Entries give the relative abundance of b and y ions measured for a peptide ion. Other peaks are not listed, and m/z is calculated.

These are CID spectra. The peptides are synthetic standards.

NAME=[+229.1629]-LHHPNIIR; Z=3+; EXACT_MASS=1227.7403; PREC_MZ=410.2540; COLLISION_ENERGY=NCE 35
# mass  Int.  Annotation
175.119  0.06  y(1)
240.660  0.01  b(2)(2+)
288.203  0.05  y(2)
306.695  1.00  y(5)(2+)
309.190  0.30  b(3)(2+)
343.254  0.05  b(1)
357.716  0.02  b(4)(2+)
375.224  0.26  y(6)(2+)
401.287  0.41  y(3)
414.738  0.02  b(5)(2+)
443.754  0.02  y(7)(2+)
471.280  0.07  b(6)(2+)
480.313  0.74  b(2)
515.330  0.15  y(4)
527.822  0.06  b(7)(2+)
612.383  0.72  y(5)
617.372  0.43  b(3)

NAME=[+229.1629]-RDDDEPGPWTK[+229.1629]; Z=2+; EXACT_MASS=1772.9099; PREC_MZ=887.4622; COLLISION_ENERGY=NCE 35
# mass  Int.  Annotation
376.276  0.09  y(1)
386.271  0.05  b(1)
457.768  0.01  y(6)(2+)
477.323  0.07  y(2)
501.298  0.09  b(2)
556.265  0.01  b(8)(2+)
616.325  0.28  b(3)
699.828  0.01  b(10)(2+)
731.352  1.00  b(4)
760.456  0.09  y(4)
817.477  0.12  y(5)
860.395  0.38  b(5)
914.530  0.72  y(6)
1014.469  0.04  b(7)
1043.572  0.52  y(7)
1158.599  0.30  y(8)
1273.626  0.15  y(9)
1297.601  0.04  b(9)
1388.653  0.05  y(10)
1398.649  0.05  b(10)

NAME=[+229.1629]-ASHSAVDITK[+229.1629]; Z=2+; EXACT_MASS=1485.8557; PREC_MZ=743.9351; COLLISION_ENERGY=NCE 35
# mass  Int.  Annotation
301.207  0.12  b(1)
376.276  0.21  y(1)
388.239  0.16  b(2)
449.235  0.02  b(7)(2+)
477.323  0.27  y(2)
525.298  0.18  b(3)
550.319  0.02  y(8)(2+)
590.407  1.00  y(3)
593.835  0.07  y(9)(2+)
612.330  0.20  b(4)
683.367  0.22  b(5)
705.434  0.38  y(4)
782.436  0.21  b(6)
804.503  0.20  y(5)
875.540  0.26  y(6)
897.463  0.94  b(7)
962.572  0.38  y(7)
1010.547  0.15  b(8)
1099.631  0.15  y(8)
1111.594  0.06  b(9)
1186.663  0.16  y(9)

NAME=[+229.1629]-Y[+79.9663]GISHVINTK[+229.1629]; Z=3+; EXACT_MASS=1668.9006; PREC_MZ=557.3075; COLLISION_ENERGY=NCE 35
# mass  Int.  Annotation
376.276  0.18  y(1)
402.263  0.03  y(5)(2+)
434.202  1.00  b(5)(2+)
470.793  0.28  y(6)(2+)
477.323  0.25  y(2)
483.736  0.92  b(6)(2+)
514.309  0.04  y(7)(2+)
530.221  0.05  b(2)
540.278  0.35  b(7)(2+)
591.366  0.89  y(3)
597.299  0.16  b(8)(2+)
599.361  0.01  y(9)(2+)
643.305  0.16  b(3)
647.823  0.05  b(9)(2+)
704.450  0.99  y(4)
730.337  0.09  b(4)
803.519  0.17  y(5)
867.396  0.09  b(5)
966.465  0.02  b(6)

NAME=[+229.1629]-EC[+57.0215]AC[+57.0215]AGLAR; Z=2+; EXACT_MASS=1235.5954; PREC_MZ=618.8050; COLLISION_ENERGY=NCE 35
# mass  Int.  Annotation
175.119  0.03  y(1)
246.156  0.02  y(2)
359.240  0.22  y(3)
416.262  0.06  y(4)
487.299  0.10  y(5)
519.243  0.16  b(2)
590.281  0.17  b(3)
647.329  0.11  y(6)
718.366  0.17  y(7)
750.311  0.19  b(4)
821.348  0.17  b(5)
878.397  1.00  y(8)
991.454  0.37  b(7)
1062.491  0.30  b(8)

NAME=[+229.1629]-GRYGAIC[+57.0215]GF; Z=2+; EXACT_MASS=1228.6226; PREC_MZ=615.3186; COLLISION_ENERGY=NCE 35
# mass  Int.  Annotation
223.108  0.07  y(2)
287.192  0.02  b(1)
332.192  0.04  b(4)(2+)
367.711  0.15  b(5)(2+)
383.138  0.35  y(3)
424.253  0.26  b(6)(2+)
443.293  0.10  b(2)
472.226  0.02  y(8)(2+)
496.222  0.18  y(4)
504.268  0.78  b(7)(2+)
532.779  1.00  b(8)(2+)
567.260  0.06  y(5)
624.281  0.02  y(6)
663.378  0.05  b(4)
734.415  0.20  b(5)
787.344  0.04  y(7)
847.499  0.38  b(6)
943.445  0.03  y(8)
1007.529  0.01  b(7)
1064.551  0.05  b(8)

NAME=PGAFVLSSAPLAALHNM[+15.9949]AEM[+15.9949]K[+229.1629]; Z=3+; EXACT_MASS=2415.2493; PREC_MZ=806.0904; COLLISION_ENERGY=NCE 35
# mass  Int.  Annotation
373.187  0.12  b(4)
376.276  0.30  y(1)
435.717  0.03  y(5)(2+)
472.255  0.22  b(5)
492.738  0.04  y(6)(2+)
523.311  0.06  y(2)
561.268  0.06  y(7)(2+)
585.340  0.23  b(6)
617.810  0.10  y(8)(2+)
652.354  0.09  y(3)
653.328  0.06  y(9)(2+)
672.372  0.12  b(7)
688.847  0.09  y(10)(2+)
716.901  0.14  b(15)(2+)
723.391  0.12  y(4)
745.389  0.05  y(11)(2+)
759.404  0.09  b(8)
773.922  0.75  b(16)(2+)
793.915  0.64  y(12)(2+)
829.434  0.29  y(13)(2+)
830.441  0.13  b(9)
847.440  0.05  b(17)(2+)
870.426  0.08  y(5)
872.950  0.38  y(14)(2+)
916.466  1.00  y(15)(2+)
927.493  0.06  b(10)
947.480  0.06  b(19)(2+)
973.008  0.99  y(16)(2+)
984.469  0.09  y(6)
1020.998  0.09  b(20)(2+)
1022.542  0.36  y(17)(2+)
1040.578  0.04  b(11)
1096.076  0.16  y(18)(2+)
1111.615  0.04  b(12)
1121.528  0.17  y(7)
1131.595  0.17  y(19)(2+)
1160.106  0.06  y(20)(2+)
1182.652  0.04  b(13)
1234.612  0.05  y(8)
1295.736  0.03  b(14)

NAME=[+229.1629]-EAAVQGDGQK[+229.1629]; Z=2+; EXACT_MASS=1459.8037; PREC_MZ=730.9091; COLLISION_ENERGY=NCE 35
# mass  Int.  Annotation
359.213  0.16  b(1)
376.276  0.16  y(1)
430.250  0.14  b(2)
431.235  0.03  y(6)(2+)
480.769  0.02  y(7)(2+)
501.287  0.40  b(3)
504.334  0.04  y(2)
516.288  0.01  y(8)(2+)
551.806  0.03  y(9)(2+)
561.356  1.00  y(3)
600.355  0.38  b(4)
676.383  0.12  y(4)
733.404  0.02  y(5)
785.435  0.06  b(6)
861.463  0.23  y(6)
900.462  0.92  b(7)
957.484  0.07  b(8)
960.531  0.18  y(7)
1031.568  0.17  y(8)
1085.542  0.08  b(9)
1102.605  0.24  y(9)

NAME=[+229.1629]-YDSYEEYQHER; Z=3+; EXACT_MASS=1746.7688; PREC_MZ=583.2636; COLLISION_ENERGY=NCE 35
# mass  Int.  Annotation
175.119  0.09  y(1)
221.114  0.07  y(3)(2+)
285.143  0.04  y(4)(2+)
304.162  0.15  y(2)
366.675  0.22  y(5)(2+)
393.234  0.02  b(1)
431.196  0.11  y(6)(2+)
441.220  0.54  y(3)
495.717  0.11  y(7)(2+)
508.260  0.30  b(2)
569.279  0.63  y(4)
577.249  1.00  y(8)(2+)
595.292  0.37  b(3)
620.765  0.48  y(9)(2+)
678.279  0.15  y(10)(2+)
722.815  0.46  b(9)(2+)
732.342  0.48  y(5)
758.356  0.52  b(4)
787.336  0.30  b(10)(2+)
861.385  0.28  y(6)
887.398  0.37  b(5)
990.428  0.15  y(7)
1016.441  0.37  b(6)
1179.504  0.04  b(7)
1307.563  0.09  b(8)

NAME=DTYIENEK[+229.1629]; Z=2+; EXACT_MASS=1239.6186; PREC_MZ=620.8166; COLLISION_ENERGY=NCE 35
# mass  Int.  Annotation
217.082  0.03  b(2)
374.706  0.05  y(4)(2+)
376.276  1.00  y(1)
380.145  0.32  b(3)
431.248  0.05  y(5)(2+)
493.229  0.40  b(4)
505.318  0.38  y(2)
512.779  0.47  y(6)(2+)
563.303  0.06  y(7)(2+)
736.315  0.16  b(6)
748.404  0.94  y(4)
861.488  0.25  y(5)
865.357  0.29  b(7)
1024.551  0.04  y(6)

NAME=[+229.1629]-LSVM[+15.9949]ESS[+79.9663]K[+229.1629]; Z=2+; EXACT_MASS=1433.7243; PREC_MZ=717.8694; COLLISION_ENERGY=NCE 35
# mass  Int.  Annotation
343.254  0.15  b(1)
376.276  0.70  y(1)
380.178  0.02  y(4)(2+)
430.286  0.15  b(2)
503.230  0.03  y(6)(2+)
529.355  1.00  b(3)
543.274  0.07  y(2)
546.746  0.03  y(7)(2+)
630.306  0.19  y(3)
676.390  0.29  b(4)
759.349  0.02  y(4)
805.433  0.19  b(5)
892.465  0.04  b(6)
906.384  0.10  y(5)
1005.453  0.02  y(6)
1059.463  0.04  b(7)
1092.485  0.10  y(7)

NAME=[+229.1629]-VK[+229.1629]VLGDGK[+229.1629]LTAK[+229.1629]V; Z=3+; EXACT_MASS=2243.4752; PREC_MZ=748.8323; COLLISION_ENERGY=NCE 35
# mass  Int.  Annotation
329.239  0.02  b(1)
343.752  0.01  b(2)(2+)
449.828  0.03  b(4)(2+)
475.344  0.03  y(2)
478.339  0.01  b(5)(2+)
535.852  0.08  b(6)(2+)
546.381  0.05  y(3)
559.389  0.02  y(6)(2+)
587.900  1.00  y(7)(2+)
645.413  0.01  y(8)(2+)
647.429  0.07  y(4)
673.924  0.06  y(9)(2+)
686.497  0.06  b(2)
730.466  0.20  y(10)(2+)
742.992  0.01  b(8)(2+)
760.513  0.03  y(5)
780.000  0.04  y(11)(2+)
785.565  0.06  b(3)
799.534  0.09  b(9)(2+)
850.058  0.05  b(10)(2+)
885.576  0.04  b(11)(2+)
898.649  0.03  b(4)
958.629  0.08  y(12)(2+)
1070.697  0.43  b(6)
1174.792  0.07  y(7)

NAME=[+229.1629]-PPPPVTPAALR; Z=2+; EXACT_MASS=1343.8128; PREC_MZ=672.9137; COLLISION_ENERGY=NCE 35
# mass  Int.  Annotation
327.223  0.03  b(1)
412.753  0.01  y(8)(2+)
424.276  0.02  b(2)
461.279  0.10  y(9)(2+)
509.806  0.04  y(10)(2+)
527.330  0.06  y(5)
628.378  0.04  y(6)
717.450  0.10  b(5)
818.497  0.23  b(6)
824.499  0.08  y(8)
921.552  0.32  y(9)
986.587  0.04  b(8)
1018.604  1.00  y(10)
1057.624  0.06  b(9)
1170.708  0.14  b(10)